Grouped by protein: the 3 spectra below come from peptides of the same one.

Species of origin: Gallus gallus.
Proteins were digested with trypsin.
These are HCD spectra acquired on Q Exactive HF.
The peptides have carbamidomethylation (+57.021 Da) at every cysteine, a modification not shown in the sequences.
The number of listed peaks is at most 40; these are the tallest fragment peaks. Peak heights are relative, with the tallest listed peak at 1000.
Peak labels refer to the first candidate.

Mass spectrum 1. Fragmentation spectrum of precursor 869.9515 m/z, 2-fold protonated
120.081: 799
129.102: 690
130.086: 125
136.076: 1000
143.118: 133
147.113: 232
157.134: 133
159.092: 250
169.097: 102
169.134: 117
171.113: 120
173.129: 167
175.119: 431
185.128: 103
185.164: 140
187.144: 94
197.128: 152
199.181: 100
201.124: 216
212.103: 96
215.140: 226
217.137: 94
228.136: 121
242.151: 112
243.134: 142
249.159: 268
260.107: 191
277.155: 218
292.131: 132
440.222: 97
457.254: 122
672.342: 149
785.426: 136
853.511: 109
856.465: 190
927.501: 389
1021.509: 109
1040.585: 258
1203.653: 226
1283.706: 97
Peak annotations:
136.076 imm(Y)
175.119 y1
927.501 y9
249.159 a2
1040.585 y10
215.140 internal IT
1203.653 y11
277.155 b2
260.107 internal MQ
856.465 y8
197.128 internal IT-H2O
672.342 y6
785.426 y7
157.134 internal IA-CO
292.131 internal QY
457.254 y4
185.128 internal IA
440.222 y4-NH3
212.103 internal NP
187.144 internal IT-CO
Interpretation: YIMQYIAAITNPGQR (very high)

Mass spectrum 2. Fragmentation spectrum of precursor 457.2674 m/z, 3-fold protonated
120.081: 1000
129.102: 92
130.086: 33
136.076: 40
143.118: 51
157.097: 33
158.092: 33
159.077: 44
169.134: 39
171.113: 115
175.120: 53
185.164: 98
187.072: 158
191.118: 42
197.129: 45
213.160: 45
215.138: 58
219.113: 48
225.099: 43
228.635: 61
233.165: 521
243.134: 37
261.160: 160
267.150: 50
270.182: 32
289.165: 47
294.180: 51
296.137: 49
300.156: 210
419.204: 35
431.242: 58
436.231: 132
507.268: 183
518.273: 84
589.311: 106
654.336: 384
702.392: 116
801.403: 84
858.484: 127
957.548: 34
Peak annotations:
120.081 imm(F)
300.156 b3
187.072 internal GE
858.484 y8
702.392 y6
171.113 b2
589.311 y5
185.164 internal LV-CO
129.102 y1-H2O
518.273 y4
431.242 y3
215.138 internal EL-CO
294.180 y2
143.118 a2
296.137 internal ASH
213.160 internal LV
159.077 internal AS
225.099 internal SH
243.134 internal EL
957.548 y9
157.097 internal VG
130.086 y1-NH3
270.182 internal LVG
Interpretation: IGELVGVLASHFK (very high)
Probably co-isolated: LFFAFGGR/2 at m/z 457.75, with y1 175.120, b2 261.160, y4 436.231, y5 507.268, y6 654.336, y7 801.403

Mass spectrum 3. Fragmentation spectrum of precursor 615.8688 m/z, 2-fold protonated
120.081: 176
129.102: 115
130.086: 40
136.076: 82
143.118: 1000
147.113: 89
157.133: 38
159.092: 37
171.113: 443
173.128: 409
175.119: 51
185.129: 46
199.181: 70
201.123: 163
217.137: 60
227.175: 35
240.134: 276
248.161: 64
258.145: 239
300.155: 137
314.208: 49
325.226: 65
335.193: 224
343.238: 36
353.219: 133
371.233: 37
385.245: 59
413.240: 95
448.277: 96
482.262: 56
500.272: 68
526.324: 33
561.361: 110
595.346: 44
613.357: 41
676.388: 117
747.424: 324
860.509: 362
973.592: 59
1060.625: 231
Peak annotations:
143.118 a2
171.113 b2
173.128 internal SI-CO
860.509 y8
747.424 y7
240.134 b3-H2O
258.145 b3
1060.625 y10
335.193 y3
201.123 internal SI
300.155 internal IAD
353.219 b4-H2O
676.388 y6
129.102 y1-H2O
561.361 y5
448.277 y4
413.240 internal IIAD
147.113 y1
199.181 internal II-CO
248.161 y2
385.245 internal SIIA
973.592 y9
314.208 internal SII
185.129 internal IA
130.086 y1-NH3
157.133 internal IA-CO
371.233 b4
227.175 internal II
Interpretation: AVSIIADLLSTK (very high)

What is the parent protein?
Unconventional myosin-Id (MYO1D, A0A8V0ZQP1).

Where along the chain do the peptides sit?
YIMQYIAAITNPGQR (128-142), AVSIIADLLSTK (310-321), IGELVGVLASHFK (956-968).

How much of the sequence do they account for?
The peptides include 40 of the 1020 residues of the protein (4%).